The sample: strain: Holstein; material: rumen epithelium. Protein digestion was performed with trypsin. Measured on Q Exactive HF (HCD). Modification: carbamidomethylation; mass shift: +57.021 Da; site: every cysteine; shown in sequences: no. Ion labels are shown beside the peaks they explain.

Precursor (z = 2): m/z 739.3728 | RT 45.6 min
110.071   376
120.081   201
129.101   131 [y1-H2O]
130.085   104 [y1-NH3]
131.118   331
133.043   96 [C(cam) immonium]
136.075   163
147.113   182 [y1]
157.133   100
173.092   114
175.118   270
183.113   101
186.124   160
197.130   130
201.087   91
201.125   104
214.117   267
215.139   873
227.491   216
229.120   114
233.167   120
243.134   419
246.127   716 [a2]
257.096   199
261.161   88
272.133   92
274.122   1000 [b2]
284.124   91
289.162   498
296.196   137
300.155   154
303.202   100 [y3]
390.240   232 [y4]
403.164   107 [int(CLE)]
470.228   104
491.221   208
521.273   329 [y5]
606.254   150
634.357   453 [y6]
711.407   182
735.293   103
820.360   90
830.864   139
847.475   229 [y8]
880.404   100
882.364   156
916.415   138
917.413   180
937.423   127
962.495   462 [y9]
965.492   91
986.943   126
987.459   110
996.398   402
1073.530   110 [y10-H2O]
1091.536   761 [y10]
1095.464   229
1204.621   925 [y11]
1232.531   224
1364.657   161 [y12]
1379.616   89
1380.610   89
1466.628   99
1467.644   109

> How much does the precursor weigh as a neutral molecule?
First m/z − 1.00728, then × 2: 1476.731 Da.

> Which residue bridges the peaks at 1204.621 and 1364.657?
The interval measures 160.036 and matches cysteine (C) with carbamidomethylation, residue mass 160.031.

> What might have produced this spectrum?
ICLEDNVLMSGVK
Confidence in the match: very high

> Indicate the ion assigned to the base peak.
The peak at m/z 274.122 belongs to b2, i.e. the first 2 residues (IC), charge 1+.